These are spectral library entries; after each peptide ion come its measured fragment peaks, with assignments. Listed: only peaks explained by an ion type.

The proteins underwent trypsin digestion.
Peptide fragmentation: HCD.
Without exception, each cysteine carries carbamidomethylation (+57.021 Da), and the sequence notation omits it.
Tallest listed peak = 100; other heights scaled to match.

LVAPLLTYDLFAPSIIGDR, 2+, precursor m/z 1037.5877
[
175.1195: 20% y1
183.1497: 27% internal-PL-CO
185.1639: 26% a2
211.1444: 65% internal-PL
213.1603: 30% b2
266.1877: 16% b3-H2O
284.1960: 31% b3
324.2282: 47% internal-PLL
347.1676: 29% y3
757.4240: 75% y7
828.4583: 97% y8
975.5319: 65% y9
1203.6353: 80% y11
1366.6957: 58% y12
1467.7510: 100% y13
]
Confidence in the match: near certain, 99%

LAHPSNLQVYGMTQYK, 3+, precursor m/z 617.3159
[
129.1026: 13% y1-H2O
136.0760: 100% Imm-Y
147.1130: 18% y1
157.1341: 9% a2
230.1140: 20% internal-TQ
235.1200: 9% internal-HP
299.1354: 12% internal-PSN
310.1775: 28% y2
322.1871: 50% b3
367.2030: 20% b7 2+
418.1790: 10% internal-GMTQ
420.2253: 11% y3-H2O
421.2086: 18% y3-NH3
431.2367: 12% b8 2+
438.2392: 12% y3
539.2845: 32% y4
540.2803: 28% internal-PSNLQ
602.3088: 12% b6-H2O
620.3166: 95% b6
670.3246: 22% y5
705.4040: 11% a7
727.3457: 96% y6
733.4001: 54% b7
844.4383: 9% b8-NH3
861.4595: 66% b8
890.4075: 82% y7
960.5250: 25% b9
989.4795: 36% y8
]
Confidence in the match: near certain, 99%

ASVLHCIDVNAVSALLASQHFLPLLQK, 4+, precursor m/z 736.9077
[
211.1444: 16% internal-LP
240.1344: 39% b3-H2O
257.1615: 21% y2-H2O
258.1450: 46% b3
272.1603: 31% internal-SAL
275.1714: 28% y2
285.1562: 12% internal-VNA
385.2431: 12% internal-SALL
388.2562: 25% y3
448.7190: 28% b8 2+
508.2896: 17% b5
526.2087: 20% internal-HCID
555.2743: 49% b10 2+
590.7939: 50% b11 2+
598.3945: 100% y5
641.3711: 32% y11 2+
668.3130: 18% b6
697.9119: 40% y12 2+
711.4764: 25% y6
754.4576: 28% y13 2+
754.9550: 29% y13 2+ M+1
781.4003: 30% b7
789.9713: 28% y14 2+
833.4875: 96% y15 2+
858.5531: 21% y7
883.0268: 25% y16 2+
896.4294: 100% b8
1109.5428: 30% b10
1180.5826: 45% b11
1210.6899: 32% y10
1281.7218: 33% y11
1394.8252: 13% y12
]
Confidence in the match: near certain, 99%